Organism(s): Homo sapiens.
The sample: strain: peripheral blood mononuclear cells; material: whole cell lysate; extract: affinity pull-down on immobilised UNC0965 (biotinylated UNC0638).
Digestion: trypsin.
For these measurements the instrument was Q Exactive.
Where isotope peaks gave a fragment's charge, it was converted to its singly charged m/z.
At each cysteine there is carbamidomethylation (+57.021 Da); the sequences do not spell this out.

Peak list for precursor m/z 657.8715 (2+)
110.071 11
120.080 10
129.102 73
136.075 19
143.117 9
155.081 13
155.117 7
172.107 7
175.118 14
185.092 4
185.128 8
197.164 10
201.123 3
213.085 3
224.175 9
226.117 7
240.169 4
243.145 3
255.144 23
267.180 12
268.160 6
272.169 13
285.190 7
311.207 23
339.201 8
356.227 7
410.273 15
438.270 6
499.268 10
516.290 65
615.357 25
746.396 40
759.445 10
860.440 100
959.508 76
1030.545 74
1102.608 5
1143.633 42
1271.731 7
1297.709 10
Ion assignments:
860.44 → y7
959.51 → y8
1030.55 → y9
516.29 → y4
1143.63 → y10
746.40 → y6
615.36 → y5
255.14 → y2-NH3
175.12 → y1
272.17 → y2
267.18 → b2-H2O
120.08 → F immonium
499.27 → y4-NH3
339.20 → b3-NH3
185.13 → int. LA
356.23 → b3
285.19 → b2
172.11 → b1
438.27 → b4-NH3
Rank 1: [Carbamyl]-KLAVNMVPFPR (probable, 90%)
Calculated mass: 1313.7278 Da | Bonds covered: 9 of 10 | Stretches of unproven order: P8-F9